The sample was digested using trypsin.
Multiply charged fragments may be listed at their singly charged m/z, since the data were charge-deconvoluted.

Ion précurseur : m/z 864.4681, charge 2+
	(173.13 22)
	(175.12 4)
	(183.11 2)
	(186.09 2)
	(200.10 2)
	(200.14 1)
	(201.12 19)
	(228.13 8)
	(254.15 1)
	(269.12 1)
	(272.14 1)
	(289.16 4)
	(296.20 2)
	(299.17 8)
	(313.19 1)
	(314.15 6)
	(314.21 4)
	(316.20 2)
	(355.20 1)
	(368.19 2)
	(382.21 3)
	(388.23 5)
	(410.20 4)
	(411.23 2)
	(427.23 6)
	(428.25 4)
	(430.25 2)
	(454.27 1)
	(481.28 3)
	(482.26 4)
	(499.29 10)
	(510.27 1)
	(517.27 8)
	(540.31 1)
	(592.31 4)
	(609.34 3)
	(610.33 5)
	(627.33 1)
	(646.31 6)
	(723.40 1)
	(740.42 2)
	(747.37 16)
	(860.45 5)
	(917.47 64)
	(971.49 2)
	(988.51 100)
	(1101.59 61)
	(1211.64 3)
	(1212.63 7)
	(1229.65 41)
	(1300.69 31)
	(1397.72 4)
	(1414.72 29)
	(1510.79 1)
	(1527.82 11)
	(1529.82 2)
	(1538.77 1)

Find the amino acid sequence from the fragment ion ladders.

For the precursor at m/z 864.4681 in charge state 2+, the neutral mass is 1726.922 Da.

y series (read from the C-terminus; start 19.018, water plus a proton):
y1 175.12: +156.10 = R
y2 289.16: +114.04 = N
y3 388.23: +99.07 = V
y4 517.27: +129.04 = E
y5 646.31: +129.04 = E
y6 747.37: +101.06 = T
y7 860.45: +113.08 = L/I
y8 917.47: +57.02 = G
y9 988.51: +71.04 = A
y10 1101.59: +113.08 = L/I
y11 1229.65: +128.06 = Q
y12 1300.69: +71.04 = A
y13 1414.72: +114.03 = N
y14 1527.82: +113.10 = L/I
Remainder from the last y ion to MH+: 200.11 = a gap consistent with L/I + S, or T + V

Starting from a proton (1.007), the b series reads from the N-terminus:
b2 201.12: +200.11 = a gap consistent with L/I + S, or T + V
b3 314.21: +113.09 = L/I
b4 428.25: +114.04 = N
b5 499.29: +71.04 = A
b7 740.42: +241.13 = a gap consistent with L/I + Q

These steps get as far as (200.11 Da)LNAQLAGLTEEVNR, leaving the gaps open. Leu and Ile weigh the same, so both are written L.

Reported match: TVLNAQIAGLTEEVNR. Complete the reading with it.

The gap of 200.11 is TV, calculated 200.116.
Peptide mass: 1726.921 Da (calculated).

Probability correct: 0.99
Fragment ions: 173.13 = a2; 175.12 = y1; 183.11 = b2-H2O; 186.09 = int NA; 200.10 = int AQ; 200.14 = int LN-CO; 201.12 = b2; 228.13 = int LN; 272.14 = y2-NH3; 289.16 = y2; 296.20 = b3-H2O; 299.17 = int LNA; 313.19 = int AQI; 314.15 = int NAQ; 314.21 = b3; 388.23 = y3; 411.23 = b4-NH3; 427.23 = int LNAQ; 428.25 = b4; 481.28 = b5-H2O; 482.26 = b5-NH3; 499.29 = b5; 517.27 = y4; 609.34 = b6-H2O; 610.33 = b6-NH3; 646.31 = y5; 723.40 = b7-NH3; 740.42 = b7; 747.37 = y6; 860.45 = y7; 917.47 = y8; 971.49 = y9-NH3; 988.51 = y9; 1101.59 = y10; 1212.63 = y11-NH3; 1229.65 = y11; 1300.69 = y12; 1397.72 = y13-NH3; 1414.72 = y13; 1510.79 = y14-NH3; 1527.82 = y14